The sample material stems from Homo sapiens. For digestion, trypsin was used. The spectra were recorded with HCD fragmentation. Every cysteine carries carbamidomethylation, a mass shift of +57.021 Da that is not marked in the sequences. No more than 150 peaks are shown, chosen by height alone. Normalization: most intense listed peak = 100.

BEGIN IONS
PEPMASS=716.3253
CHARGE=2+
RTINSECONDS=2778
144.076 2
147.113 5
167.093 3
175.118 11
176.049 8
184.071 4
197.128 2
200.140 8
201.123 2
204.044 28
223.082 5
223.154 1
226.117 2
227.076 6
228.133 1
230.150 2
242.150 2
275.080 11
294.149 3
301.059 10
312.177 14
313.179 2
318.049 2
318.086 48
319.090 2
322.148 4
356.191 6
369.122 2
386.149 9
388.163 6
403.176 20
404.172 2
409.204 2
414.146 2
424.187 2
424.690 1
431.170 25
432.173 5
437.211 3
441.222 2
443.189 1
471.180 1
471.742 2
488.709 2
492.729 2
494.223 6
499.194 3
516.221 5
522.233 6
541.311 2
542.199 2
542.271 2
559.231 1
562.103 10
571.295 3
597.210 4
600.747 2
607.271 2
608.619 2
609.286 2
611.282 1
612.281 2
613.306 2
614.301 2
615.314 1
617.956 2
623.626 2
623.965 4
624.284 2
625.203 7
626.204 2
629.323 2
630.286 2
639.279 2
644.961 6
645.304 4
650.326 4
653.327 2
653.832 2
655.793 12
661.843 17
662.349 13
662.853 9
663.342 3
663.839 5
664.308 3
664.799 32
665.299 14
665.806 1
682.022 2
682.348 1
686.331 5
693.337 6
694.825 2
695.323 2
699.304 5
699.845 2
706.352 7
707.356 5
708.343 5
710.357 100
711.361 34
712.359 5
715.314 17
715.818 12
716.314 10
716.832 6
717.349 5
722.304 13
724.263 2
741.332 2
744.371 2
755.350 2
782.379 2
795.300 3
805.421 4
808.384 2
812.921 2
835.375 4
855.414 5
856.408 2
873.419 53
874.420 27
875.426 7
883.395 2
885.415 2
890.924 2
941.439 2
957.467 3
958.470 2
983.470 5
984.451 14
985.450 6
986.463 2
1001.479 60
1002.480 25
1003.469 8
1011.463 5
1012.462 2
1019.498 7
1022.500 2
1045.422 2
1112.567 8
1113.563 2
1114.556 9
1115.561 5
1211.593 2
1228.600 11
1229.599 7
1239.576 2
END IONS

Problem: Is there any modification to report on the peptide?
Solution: Yes, the peptide carries carbamylation on the N-terminus.

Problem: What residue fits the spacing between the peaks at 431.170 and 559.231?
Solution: The separation is 128.061, consistent with glutamine (Q) at residue mass 128.059.

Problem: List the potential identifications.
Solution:
1. [Carbamyl]-CNIQYPATEHR (confident, 99%)

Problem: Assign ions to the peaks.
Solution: y(1) (175.12), a(1) (176.05), int. NI-CO (200.14), b(1) (204.04), int. NI (228.13), int. IQ (242.15), b(2)-NH3 (301.06), y(2) (312.18), y(2) M+1 (313.18), b(2) (318.09), b(2) M+1 (319.09), int. NIQ (356.19), a(3) (403.18), b(3)-NH3 (414.15), b(3) (431.17), b(3) M+1 (432.17), y(7)^2 (437.21), y(3) (441.22), y(8)-NH3^2 (492.73), b(4)-NH3 (542.20), y(4) (542.27), b(4) (559.23), y(5) (613.31), y(6)-NH3 (693.34), y(6) (710.36), y(6) M+1 (711.36), y(6) M+2 (712.36), y(7)-H2O (855.41), y(7) (873.42), y(7) M+1 (874.42), y(7) M+2 (875.43), y(8)-H2O (983.47), y(8)-NH3 (984.45), y(8)-NH3 M+1 (985.45), y(8) (1001.48), y(8) M+1 (1002.48), y(9) (1114.56), y(9) M+1 (1115.56), y(10) (1228.60), y(10) M+1 (1229.60)